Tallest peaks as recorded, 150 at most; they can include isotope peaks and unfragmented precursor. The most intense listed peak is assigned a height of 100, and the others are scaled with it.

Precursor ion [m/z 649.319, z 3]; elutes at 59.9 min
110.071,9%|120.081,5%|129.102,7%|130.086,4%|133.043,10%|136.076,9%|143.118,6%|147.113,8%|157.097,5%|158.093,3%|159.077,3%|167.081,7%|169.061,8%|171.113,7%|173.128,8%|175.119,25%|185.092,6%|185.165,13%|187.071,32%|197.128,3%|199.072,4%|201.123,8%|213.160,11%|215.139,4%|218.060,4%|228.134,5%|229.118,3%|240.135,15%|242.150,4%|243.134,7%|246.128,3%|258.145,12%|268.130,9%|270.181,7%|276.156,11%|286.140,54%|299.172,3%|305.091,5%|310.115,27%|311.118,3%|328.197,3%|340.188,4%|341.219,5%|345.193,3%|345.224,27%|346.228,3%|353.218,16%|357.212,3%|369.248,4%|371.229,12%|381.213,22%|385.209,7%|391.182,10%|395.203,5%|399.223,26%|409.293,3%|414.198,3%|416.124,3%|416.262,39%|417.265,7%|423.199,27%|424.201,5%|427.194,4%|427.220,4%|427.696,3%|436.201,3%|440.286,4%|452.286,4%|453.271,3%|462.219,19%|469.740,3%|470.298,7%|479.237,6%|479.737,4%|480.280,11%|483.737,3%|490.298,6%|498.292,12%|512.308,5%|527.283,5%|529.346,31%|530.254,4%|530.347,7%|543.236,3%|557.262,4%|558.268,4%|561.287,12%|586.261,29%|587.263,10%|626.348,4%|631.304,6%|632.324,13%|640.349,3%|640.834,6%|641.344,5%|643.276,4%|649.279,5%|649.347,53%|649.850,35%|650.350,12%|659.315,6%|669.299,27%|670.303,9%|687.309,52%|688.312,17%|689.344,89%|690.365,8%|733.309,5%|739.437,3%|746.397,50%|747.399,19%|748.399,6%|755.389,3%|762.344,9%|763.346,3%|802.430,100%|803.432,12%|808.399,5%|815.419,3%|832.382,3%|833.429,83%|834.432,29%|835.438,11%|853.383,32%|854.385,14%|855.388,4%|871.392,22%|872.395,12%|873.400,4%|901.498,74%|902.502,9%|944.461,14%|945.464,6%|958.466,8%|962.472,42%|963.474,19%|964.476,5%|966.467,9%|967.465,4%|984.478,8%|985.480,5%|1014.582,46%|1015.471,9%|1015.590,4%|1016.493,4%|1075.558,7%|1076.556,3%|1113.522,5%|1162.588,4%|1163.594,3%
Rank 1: DGHLYTPSLESGC(cam)LAGIR (prob. 0.99)
PTMs: carbamidomethylation on C13; Theoretical neutral mass: 1944.9364 Da; Backbone bonds with an ion: 14 of 17; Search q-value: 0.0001; Source protein: 4-amino-4-deoxychorismate lyase (GQ588_04875, A0A857DHB6); Residues: 182-199; Order not shown by the fragments: D1-H3, G16-I17
Peak labels:
175.119 → y1
345.224 → y3
416.262 → y4
529.346 → y5
345.193 → y6^2
746.397 → y7
833.429 → y8
962.472 → y9
1075.558 → y10
1162.588 → y11
310.115 → b3
423.199 → b4
586.261 → b5
687.309 → b6
871.392 → b8
436.201 → b8^2
984.478 → b9
1113.522 → b10
557.262 → b10^2
158.093 → y1-NH3
328.197 → y3-NH3
815.419 → y8-H2O
944.461 → y9-H2O
669.299 → b6-H2O
853.383 → b8-H2O
427.194 → b8-H2O^2
966.467 → b9-H2O
483.737 → b9-H2O^2
395.203 → a4
558.268 → a5
659.315 → a6
242.150 → int(LAG)
268.130 → int(TPS-H2O)
286.140 → int(TPS)
305.091 → int(SGC(cam))
399.223 → int(TPSL)
427.220 → int(PSLE)
110.071 → immonium H
133.043 → immonium C(cam)
136.076 → immonium Y
311.118 → b3 M+1
346.228 → y3 M+1
417.265 → y4 M+1
424.201 → b4 M+1
427.696 → b8-H2O^2 M+1
530.347 → y5 M+1
587.263 → b5 M+1
670.303 → b6-H2O M+1
688.312 → b6 M+1
747.399 → y7 M+1
748.399 → y7 M+2
834.432 → y8 M+1
835.438 → y8 M+2
854.385 → b8-H2O M+1
855.388 → b8-H2O M+2
872.395 → b8 M+1
873.400 → b8 M+2
945.464 → y9-H2O M+1
963.474 → y9 M+1
964.476 → y9 M+2
967.465 → b9-H2O M+1
985.480 → b9 M+1
1076.556 → y10 M+1
1163.594 → y11 M+1
Probably co-isolated: GLLGPVMTPEER (2+), giving b2 171.113, b4 341.219, y4 530.254, y5 631.304, y6 762.344, y8 958.466

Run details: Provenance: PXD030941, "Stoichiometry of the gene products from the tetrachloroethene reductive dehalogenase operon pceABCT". The origin of the sample is Dehalobacter restrictus. Digestion of the proteins employed trypsin. MS2 spectra: HCD, acquired on Orbitrap Exploris 480.